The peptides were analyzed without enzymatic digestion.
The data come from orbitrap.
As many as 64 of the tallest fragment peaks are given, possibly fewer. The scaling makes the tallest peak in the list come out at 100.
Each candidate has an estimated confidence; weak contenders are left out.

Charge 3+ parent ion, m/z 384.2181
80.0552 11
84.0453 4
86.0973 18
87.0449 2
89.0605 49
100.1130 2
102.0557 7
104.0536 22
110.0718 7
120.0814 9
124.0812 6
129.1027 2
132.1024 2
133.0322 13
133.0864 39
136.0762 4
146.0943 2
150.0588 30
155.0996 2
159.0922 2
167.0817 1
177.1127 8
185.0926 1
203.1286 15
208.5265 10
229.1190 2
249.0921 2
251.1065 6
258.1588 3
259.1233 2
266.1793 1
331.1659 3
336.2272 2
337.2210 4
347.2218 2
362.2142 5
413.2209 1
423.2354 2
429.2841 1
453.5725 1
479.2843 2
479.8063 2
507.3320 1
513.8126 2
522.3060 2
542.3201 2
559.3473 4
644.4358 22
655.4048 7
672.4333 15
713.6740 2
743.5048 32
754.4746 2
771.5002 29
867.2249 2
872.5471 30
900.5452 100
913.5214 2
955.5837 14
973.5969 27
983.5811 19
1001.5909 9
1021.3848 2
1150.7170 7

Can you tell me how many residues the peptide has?
A total of 9 residues.

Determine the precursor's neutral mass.
Mass (neutral) 1149.632 Da, computed as (m/z − 1.00728) × 3.

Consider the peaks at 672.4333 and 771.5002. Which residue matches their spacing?
They sit 99.0669 apart, and that matches valine (V) (residue mass 99.0684).

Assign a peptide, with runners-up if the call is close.
1. RRVFIVETM - secure, 99%

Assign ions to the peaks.
150.0588,y1 +M
251.1065,y2 +T
559.3473,b4
672.4333,b5 +I
771.5002,b6 +V
900.5452,b7 +E
1001.5909,b8 +T
542.3201,b4-NH3
655.4048,b5-NH3
754.4746,b6-NH3
983.5811,b8-H2O
644.4358,a5
743.5048,a6
872.5471,a7
973.5969,a8
229.1190,internal VE
84.0453,imm. E-H2O
86.0973,imm. L/I
102.0557,imm. E
104.0536,imm. M
120.0814,imm. F